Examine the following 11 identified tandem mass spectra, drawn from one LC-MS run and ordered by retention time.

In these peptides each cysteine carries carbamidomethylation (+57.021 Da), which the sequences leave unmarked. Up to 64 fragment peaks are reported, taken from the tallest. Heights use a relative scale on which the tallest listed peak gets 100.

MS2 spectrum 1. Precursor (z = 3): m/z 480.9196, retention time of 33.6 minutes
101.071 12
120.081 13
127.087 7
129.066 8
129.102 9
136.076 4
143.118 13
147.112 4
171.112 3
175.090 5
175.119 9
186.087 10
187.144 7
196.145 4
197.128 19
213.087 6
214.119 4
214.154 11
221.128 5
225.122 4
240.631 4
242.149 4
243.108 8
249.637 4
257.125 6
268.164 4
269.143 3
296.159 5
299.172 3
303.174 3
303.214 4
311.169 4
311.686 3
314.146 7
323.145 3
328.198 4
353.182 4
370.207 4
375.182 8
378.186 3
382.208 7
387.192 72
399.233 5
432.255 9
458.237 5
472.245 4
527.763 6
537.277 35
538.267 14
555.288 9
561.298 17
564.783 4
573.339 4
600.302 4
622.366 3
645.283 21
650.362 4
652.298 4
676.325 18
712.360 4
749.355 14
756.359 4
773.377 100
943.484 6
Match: QLAGQGIPDEERK (prob. 0.99)
PTMs: none; From protein: Selenoprotein O (AXG93_4776s1120, A0A176VSA8); Neutral mass: 1439.737 Da
Marked peaks:
a1: 101.07
internal-AG: 129.07
y1-H2O: 129.10
internal-GI-CO: 143.12
y1: 147.11
internal-GI: 171.11
internal-GQ: 186.09
internal-PD: 213.09
a2: 214.15
b2-NH3: 225.12
b2: 242.15
internal-GQG: 243.11
internal-AGQ: 257.13
internal-GIP: 268.16
b3-NH3: 296.16
internal-QGI: 299.17
y2: 303.21
internal-AGQG: 314.15
b4-NH3: 353.18
b4: 370.21
y6-H2O^2: 378.19
y6^2: 387.19
y3: 432.26
y8^2: 472.25
y9-NH3^2: 527.76
b6-H2O: 537.28
b6: 555.29
y4: 561.30
y10^2: 564.78
y11^2: 600.30
b7-H2O: 650.36
y5: 676.33
y6: 773.38
y8: 943.48

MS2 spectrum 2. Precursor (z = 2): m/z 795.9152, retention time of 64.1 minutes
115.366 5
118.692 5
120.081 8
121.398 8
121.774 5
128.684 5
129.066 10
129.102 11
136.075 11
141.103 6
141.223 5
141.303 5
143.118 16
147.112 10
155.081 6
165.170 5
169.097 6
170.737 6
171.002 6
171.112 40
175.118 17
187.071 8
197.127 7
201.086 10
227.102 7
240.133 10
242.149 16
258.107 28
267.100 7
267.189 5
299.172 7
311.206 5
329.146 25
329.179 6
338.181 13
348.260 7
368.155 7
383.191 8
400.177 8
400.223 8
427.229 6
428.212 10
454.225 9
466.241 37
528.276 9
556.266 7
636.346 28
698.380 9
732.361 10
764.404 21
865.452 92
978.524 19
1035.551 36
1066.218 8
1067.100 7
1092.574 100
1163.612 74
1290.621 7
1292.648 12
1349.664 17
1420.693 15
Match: VAAGEAGGITQGIGAYR (prob. 0.99)
PTMs: none; From protein: Translation initiation factor IF-2, chloroplastic (AXG93_2189s1110, A0A176WQT9); Neutral mass: 1589.816 Da
Marked peaks:
internal-AG: 129.07
immonium Y: 136.08
a2: 143.12
b2: 171.11
y1: 175.12
internal-GE: 187.07
internal-EA: 201.09
b3: 242.15
internal-AGE: 258.11
b4: 299.17
internal-AAGE: 329.15
internal-GGIT: 329.18
y2: 338.18
b5: 428.21
y4: 466.24
a7: 528.28
b7: 556.27
y6: 636.35
y7: 764.40
y8: 865.45
y9: 978.52
y10: 1035.55
y11: 1092.57
y12: 1163.61
y13: 1292.65
y14: 1349.66
y15: 1420.69

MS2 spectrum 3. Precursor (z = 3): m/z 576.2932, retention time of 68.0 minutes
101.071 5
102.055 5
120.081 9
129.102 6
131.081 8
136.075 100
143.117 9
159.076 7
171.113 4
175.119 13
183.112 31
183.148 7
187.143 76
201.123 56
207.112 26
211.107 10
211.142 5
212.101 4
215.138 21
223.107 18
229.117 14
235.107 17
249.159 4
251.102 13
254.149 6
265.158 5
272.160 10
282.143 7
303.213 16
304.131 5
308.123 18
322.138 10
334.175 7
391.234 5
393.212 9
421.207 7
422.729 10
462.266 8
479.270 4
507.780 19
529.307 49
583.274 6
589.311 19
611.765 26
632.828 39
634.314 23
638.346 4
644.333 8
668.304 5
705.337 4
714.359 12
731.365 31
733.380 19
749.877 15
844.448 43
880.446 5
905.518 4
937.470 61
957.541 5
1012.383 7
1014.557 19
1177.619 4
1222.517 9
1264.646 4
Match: EVAYSYGILSDPEKR (prob. 0.99)
PTMs: none; From protein: J domain-containing protein (AXG93_4360s1070, A0A176W3W5); Neutral mass: 1725.858 Da
Marked peaks:
a1: 102.06
immonium Y: 136.08
internal-VA-CO: 143.12
internal-VA: 171.11
y1: 175.12
a2: 201.12
internal-AY-CO: 207.11
b2-H2O: 211.11
internal-YS-CO: 223.11
b2: 229.12
internal-AY: 235.11
internal-YS: 251.10
y4^2: 265.16
a3: 272.16
b3-H2O: 282.14
y2: 303.21
internal-AYS-H2O: 304.13
internal-SYG: 308.12
internal-AYS: 322.14
internal-VAY: 334.18
internal-VAYS: 421.21
y7^2: 422.73
y8^2: 479.27
y9^2: 507.78
y4: 529.31
y10^2: 589.31
y11^2: 632.83
y5: 644.33
y12^2: 714.36
y6: 731.37
y13^2: 749.88
y7: 844.45
y8: 957.54
y9: 1014.56
y10: 1177.62
y11: 1264.65

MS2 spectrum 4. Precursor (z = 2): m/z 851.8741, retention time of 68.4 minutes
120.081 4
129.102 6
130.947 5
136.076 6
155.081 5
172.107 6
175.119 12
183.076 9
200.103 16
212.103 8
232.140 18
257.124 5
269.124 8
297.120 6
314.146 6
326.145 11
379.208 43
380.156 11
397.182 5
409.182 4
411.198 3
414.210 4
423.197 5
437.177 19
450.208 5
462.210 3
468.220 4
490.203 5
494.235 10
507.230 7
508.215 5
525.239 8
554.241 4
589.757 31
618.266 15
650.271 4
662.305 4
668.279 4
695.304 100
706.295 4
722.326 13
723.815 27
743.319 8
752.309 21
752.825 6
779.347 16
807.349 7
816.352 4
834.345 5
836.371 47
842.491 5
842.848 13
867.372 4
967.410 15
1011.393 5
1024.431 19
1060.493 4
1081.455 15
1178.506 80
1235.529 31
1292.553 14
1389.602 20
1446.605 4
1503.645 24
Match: AQGGPGGPGGMGGPMDFGR (prob. 0.99)
PTMs: none; From protein: AAA+ ATPase domain-containing protein (Mp_3g08790, A0AAF6AYT4); Neutral mass: 1701.734 Da
Marked peaks:
immonium F: 120.08
internal-GP: 155.08
a2: 172.11
y1: 175.12
b2-NH3: 183.08
b2: 200.10
internal-GGP: 212.10
y2: 232.14
b3: 257.12
internal-GGPG: 269.12
b4-NH3: 297.12
b4: 314.15
y3: 379.21
b5: 411.20
internal-PGGPGG: 423.20
b6-H2O: 450.21
b6: 468.22
y4: 494.24
b7-H2O: 507.23
b7-NH3: 508.22
b7: 525.24
y12^2: 589.76
y13^2: 618.27
y15^2: 695.30
y6: 722.33
y16^2: 723.82
y17-H2O^2: 743.32
y7: 779.35
y18-H2O^2: 807.35
y18^2: 816.35
y8: 836.37
b11: 867.37
y9: 967.41
y10: 1024.43
y11: 1081.46
y12: 1178.51
y13: 1235.53
y14: 1292.55
y15: 1389.60
y17: 1503.65

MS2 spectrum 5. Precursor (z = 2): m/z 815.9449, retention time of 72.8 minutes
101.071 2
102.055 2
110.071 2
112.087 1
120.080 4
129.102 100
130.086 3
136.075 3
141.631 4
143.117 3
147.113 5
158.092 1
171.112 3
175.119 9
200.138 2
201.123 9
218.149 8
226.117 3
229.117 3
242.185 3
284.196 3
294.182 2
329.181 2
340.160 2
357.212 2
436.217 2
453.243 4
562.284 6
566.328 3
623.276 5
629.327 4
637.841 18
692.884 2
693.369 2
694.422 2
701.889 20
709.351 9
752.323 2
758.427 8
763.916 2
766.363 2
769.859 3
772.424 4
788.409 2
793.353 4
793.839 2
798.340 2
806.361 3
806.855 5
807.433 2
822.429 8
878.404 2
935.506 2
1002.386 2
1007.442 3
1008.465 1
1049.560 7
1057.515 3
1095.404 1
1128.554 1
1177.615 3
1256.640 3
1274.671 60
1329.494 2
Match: DIKPQNIIFSQEAK (prob. 0.99)
PTMs: none; From protein: non-specific serine/threonine protein kinase (AXG93_3873s1330, A0A176VKU9); Neutral mass: 1629.875 Da
Marked peaks:
immonium Q: 101.07
immonium E: 102.06
immonium F: 120.08
y1-H2O: 129.10
y1-NH3: 130.09
y1: 147.11
y2-H2O: 200.14
a2: 201.12
y2: 218.15
internal-PQ: 226.12
b2: 229.12
internal-IK: 242.19
y3-H2O: 329.18
internal-PQN: 340.16
b3: 357.21
internal-PQNI: 453.24
y5: 562.28
internal-PQNII: 566.33
y11-NH3^2: 629.33
y11^2: 637.84
y12-H2O^2: 692.88
y12-NH3^2: 693.37
y12^2: 701.89
y6: 709.35
y13^2: 758.43
precursor-NH3^2: 807.43
y7: 822.43
y8: 935.51
y9: 1049.56
y10: 1177.62
y11-H2O: 1256.64
y11: 1274.67

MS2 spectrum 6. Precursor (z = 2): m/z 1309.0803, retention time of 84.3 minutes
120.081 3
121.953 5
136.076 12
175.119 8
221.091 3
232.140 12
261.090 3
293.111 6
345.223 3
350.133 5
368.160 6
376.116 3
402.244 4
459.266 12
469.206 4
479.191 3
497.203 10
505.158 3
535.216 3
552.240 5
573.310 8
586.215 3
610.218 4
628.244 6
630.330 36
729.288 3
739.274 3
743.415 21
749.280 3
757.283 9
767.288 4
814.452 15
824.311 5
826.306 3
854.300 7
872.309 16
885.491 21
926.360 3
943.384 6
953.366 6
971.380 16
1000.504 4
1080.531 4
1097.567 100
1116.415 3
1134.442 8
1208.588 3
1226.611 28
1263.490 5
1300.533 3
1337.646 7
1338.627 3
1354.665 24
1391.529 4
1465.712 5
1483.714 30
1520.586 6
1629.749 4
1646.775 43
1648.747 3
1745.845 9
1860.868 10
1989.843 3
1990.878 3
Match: FGYEMEDVYEQEPDAALGNGGLGR (prob. 0.99)
PTMs: none; From protein: Alpha-1,4 glucan phosphorylase (AXG93_4145s1050, A0A176WM91); Neutral mass: 2616.146 Da
Marked peaks:
immonium F: 120.08
immonium Y: 136.08
y1: 175.12
internal-GY: 221.09
y2: 232.14
internal-EM: 261.09
internal-YE: 293.11
y3: 345.22
internal-GYE: 350.13
b3: 368.16
internal-MED: 376.12
y4: 402.24
y5: 459.27
a4: 469.21
b4-H2O: 479.19
b4: 497.20
internal-EMED: 505.16
y6: 573.31
b5: 628.24
y7: 630.33
a6: 729.29
b6-H2O: 739.27
y8: 743.42
b6: 757.28
y9: 814.45
b7-H2O: 854.30
b7: 872.31
y10: 885.49
a8: 943.38
b8-H2O: 953.37
b8: 971.38
y12-NH3: 1080.53
y12: 1097.57
b9: 1134.44
y13: 1226.61
b10: 1263.49
y14-NH3: 1337.65
y14: 1354.67
y15-H2O: 1465.71
y15: 1483.71
b12: 1520.59
y16-NH3: 1629.75
y16: 1646.78
y17: 1745.85
y18: 1860.87

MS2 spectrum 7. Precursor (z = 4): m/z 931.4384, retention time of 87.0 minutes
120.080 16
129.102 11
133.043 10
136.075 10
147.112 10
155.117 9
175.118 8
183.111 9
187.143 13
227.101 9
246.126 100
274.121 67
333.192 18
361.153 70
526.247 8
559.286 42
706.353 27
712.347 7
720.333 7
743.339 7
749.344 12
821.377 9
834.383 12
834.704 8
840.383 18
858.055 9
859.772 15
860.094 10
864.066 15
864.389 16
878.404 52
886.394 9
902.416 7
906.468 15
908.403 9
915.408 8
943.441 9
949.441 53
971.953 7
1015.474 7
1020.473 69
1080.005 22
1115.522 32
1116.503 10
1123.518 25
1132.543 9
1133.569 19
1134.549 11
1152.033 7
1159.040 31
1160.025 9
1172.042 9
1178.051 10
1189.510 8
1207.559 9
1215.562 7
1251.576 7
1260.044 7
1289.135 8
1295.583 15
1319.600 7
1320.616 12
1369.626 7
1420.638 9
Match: CLSPEEAVVVGGTNHSHATQDLTDAIAAGDFPEWK (prob. 0.90)
PTMs: only the fixed ones; Neutral mass: 3721.724 Da
Marked peaks:
immonium F: 120.08
y1-H2O: 129.10
a1: 133.04
y1: 147.11
internal-PE: 227.10
a2: 246.13
b2: 274.12
y2: 333.19
b3: 361.15
internal-PEEAV: 526.25
y4: 559.29
y5: 706.35
y6: 821.38
b24^3: 840.38
b25^3: 864.07
y7: 878.40
b8: 886.39
y8: 949.44
y9: 1020.47
y10: 1133.57
b22^2: 1152.03
b25^2: 1295.58
y26^2: 1369.63

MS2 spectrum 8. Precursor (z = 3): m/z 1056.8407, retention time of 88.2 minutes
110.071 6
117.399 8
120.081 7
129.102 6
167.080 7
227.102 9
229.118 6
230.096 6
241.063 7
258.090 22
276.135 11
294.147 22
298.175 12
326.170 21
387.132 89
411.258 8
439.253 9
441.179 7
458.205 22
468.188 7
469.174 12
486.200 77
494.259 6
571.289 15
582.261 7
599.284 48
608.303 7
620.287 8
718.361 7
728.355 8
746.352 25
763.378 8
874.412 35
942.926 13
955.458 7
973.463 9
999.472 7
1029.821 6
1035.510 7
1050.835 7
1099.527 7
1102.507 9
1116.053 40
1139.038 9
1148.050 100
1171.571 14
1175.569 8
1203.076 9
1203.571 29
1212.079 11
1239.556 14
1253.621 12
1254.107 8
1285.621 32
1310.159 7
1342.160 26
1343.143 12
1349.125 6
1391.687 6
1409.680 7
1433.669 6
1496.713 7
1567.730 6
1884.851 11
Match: CPEVLFQPSLIGMEASGIHETTYNSIM[+15.9949]K (prob. 0.99)
PTMs: oxidation on M27; Neutral mass: 3167.500 Da
Marked peaks:
immonium H: 110.07
immonium F: 120.08
y1-H2O: 129.10
internal-PE: 227.10
internal-EV: 229.12
a2: 230.10
b2: 258.09
y2-H2O: 276.14
y2: 294.15
internal-PSL: 298.18
internal-PEV: 326.17
b3: 387.13
internal-PSLI: 411.26
internal-PEVL: 439.25
a4: 458.21
b4-H2O: 468.19
b4: 486.20
y4: 494.26
a5: 571.29
b5: 599.28
y5: 608.30
y10^2: 620.29
a6: 718.36
b6: 746.35
b7: 874.41
y17^2: 942.93
y8-H2O: 955.46
y8: 973.46
y18^2: 999.47
precursor-CH4SO^3: 1035.51
precursor-H2O^3: 1050.84
y20^2: 1099.53
y9: 1102.51
y21-CH4SO^2: 1116.05
y21-H2O^2: 1139.04
y21^2: 1148.05
b10: 1171.57
y10-CH4SO: 1175.57
y22-H2O^2: 1203.08
y22-NH3^2: 1203.57
y22^2: 1212.08
y10: 1239.56
y23-CH4SO^2: 1253.62
y23^2: 1285.62
y24-CH4SO^2: 1310.16
y24^2: 1342.16
y25^2: 1391.69
y12: 1409.68
y13: 1496.71
y14: 1567.73
y17: 1884.85

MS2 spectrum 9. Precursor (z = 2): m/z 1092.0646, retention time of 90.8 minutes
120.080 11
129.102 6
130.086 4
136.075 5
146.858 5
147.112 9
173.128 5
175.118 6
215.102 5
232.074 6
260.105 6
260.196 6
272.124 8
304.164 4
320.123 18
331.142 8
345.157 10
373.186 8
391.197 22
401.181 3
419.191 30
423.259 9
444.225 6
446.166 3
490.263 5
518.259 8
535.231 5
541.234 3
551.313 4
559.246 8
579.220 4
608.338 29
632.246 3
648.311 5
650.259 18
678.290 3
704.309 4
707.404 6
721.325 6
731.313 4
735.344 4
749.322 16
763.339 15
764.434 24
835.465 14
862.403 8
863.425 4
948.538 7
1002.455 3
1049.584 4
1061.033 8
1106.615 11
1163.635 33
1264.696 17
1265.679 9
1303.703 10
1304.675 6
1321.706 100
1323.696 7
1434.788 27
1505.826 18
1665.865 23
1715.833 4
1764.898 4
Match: VDGFVCAIGTGGTLAGVGQYLK (prob. 0.99)
PTMs: only the fixed ones; Neutral mass: 2182.115 Da
Marked peaks:
immonium F: 120.08
y1-H2O: 129.10
y1-NH3: 130.09
immonium Y: 136.08
y1: 147.11
b2: 215.10
internal-CA: 232.07
internal-VC: 260.11
y2: 260.20
b3: 272.12
internal-GFV: 304.16
internal-DGF: 320.12
internal-VCA: 331.14
internal-CAI: 345.16
a4: 391.20
b4-H2O: 401.18
b4: 419.19
y3: 423.26
internal-VCAI: 444.23
a5: 490.26
b5: 518.26
y4: 551.31
y5: 608.34
b6: 678.29
y6: 707.40
b7-H2O: 731.31
b7: 749.32
y7: 764.43
y8: 835.47
b8: 862.40
y9: 948.54
b10-H2O: 1002.46
y10: 1049.58
y11: 1106.62
y12: 1163.64
y13: 1264.70
y14-H2O: 1303.70
y14-NH3: 1304.68
y14: 1321.71
y15: 1434.79
y16: 1505.83
y17: 1665.87

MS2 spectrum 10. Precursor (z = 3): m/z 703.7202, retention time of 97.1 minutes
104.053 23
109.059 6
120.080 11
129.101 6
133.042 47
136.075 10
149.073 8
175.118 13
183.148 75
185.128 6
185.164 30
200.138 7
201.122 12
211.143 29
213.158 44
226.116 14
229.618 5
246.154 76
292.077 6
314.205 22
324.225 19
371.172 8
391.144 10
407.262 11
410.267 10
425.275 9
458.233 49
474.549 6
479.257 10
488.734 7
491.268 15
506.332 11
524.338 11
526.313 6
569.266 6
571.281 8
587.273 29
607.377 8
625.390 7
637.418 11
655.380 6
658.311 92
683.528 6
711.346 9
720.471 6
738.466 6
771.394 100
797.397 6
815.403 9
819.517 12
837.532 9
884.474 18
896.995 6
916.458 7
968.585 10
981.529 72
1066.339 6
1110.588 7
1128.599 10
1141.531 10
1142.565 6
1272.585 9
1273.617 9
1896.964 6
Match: LVTPILTVMCPILAEPDAR (prob. 0.99)
PTMs: only the fixed ones; Neutral mass: 2108.139 Da
Marked peaks:
immonium M: 104.05
immonium C(cam): 133.04
y1: 175.12
internal-PI-CO: 183.15
internal-LA: 185.13
a2: 185.16
internal-VT: 201.12
internal-PI: 211.14
b2: 213.16
y4^2: 229.62
y2: 246.15
internal-MC: 292.08
b3: 314.21
internal-PIL: 324.23
internal-CPI: 371.17
internal-VMC: 391.14
internal-TPIL: 425.28
y4: 458.23
y9^2: 491.27
b5-H2O: 506.33
b5: 524.34
y5-H2O: 569.27
y10^2: 571.28
y5: 587.27
b6: 637.42
internal-PILTVM: 655.38
y6: 658.31
b7-H2O: 720.47
b7: 738.47
y7: 771.39
b8-H2O: 819.52
b8: 837.53
y8: 884.47
b9: 968.59
y9: 981.53
b10-H2O: 1110.59
b10: 1128.60
y11: 1272.59
y17: 1896.96

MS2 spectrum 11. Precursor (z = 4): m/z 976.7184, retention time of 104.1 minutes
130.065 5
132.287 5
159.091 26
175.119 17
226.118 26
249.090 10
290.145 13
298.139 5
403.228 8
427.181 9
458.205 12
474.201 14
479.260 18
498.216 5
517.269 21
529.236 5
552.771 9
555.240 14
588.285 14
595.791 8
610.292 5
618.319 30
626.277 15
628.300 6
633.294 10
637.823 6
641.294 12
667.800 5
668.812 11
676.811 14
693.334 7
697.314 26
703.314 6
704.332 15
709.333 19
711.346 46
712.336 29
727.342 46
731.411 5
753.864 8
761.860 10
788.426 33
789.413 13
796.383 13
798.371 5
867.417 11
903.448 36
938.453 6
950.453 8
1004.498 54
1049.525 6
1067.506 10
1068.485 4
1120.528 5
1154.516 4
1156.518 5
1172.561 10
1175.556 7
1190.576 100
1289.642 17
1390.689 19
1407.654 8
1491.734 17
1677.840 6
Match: M[+15.9949]TPQPGVPAEEAGAAVAAESSTGTWTTVWTDGLTNLDR (prob. 0.90)
PTMs: oxidation on M1; From protein: Ribulose bisphosphate carboxylase large chain (rbcL, X2KVH6); Neutral mass: 3902.844 Da
Marked peaks:
immonium W: 159.09
y1: 175.12
internal-PQ: 226.12
b2: 249.09
y2: 290.15
internal-PAE: 298.14
y3: 403.23
internal-PAEE: 427.18
b4: 474.20
internal-PQPGV: 479.26
internal-PAEEA: 498.22
y4: 517.27
internal-PAEEAG: 555.24
y10^2: 595.79
y5: 618.32
b7-H2O: 709.33
b7: 727.34
y6: 731.41
y7: 788.43
y8: 903.45
y9: 1004.50
y20^2: 1120.53
y10-H2O: 1172.56
y10: 1190.58
y11: 1289.64
y12: 1390.69
y13: 1491.73

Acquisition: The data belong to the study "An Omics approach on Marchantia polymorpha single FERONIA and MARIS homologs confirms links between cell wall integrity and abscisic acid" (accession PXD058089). The sample under study is from Marchantia polymorpha. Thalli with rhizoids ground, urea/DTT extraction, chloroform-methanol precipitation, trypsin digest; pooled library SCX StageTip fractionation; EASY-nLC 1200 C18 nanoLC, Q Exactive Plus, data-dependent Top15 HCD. Recorded for this sample: run type: fraction series; material: thallus with rhizoids; pooled conditions: Tak-1, Tak-2, Mpfer-1, Mpmri-1; extract: strong cation exchange fractionation; fraction: SCX fraction 7. Cleavage enzyme: trypsin. Tandem mass spectra were obtained on Q Exactive Plus by means of HCD fragmentation.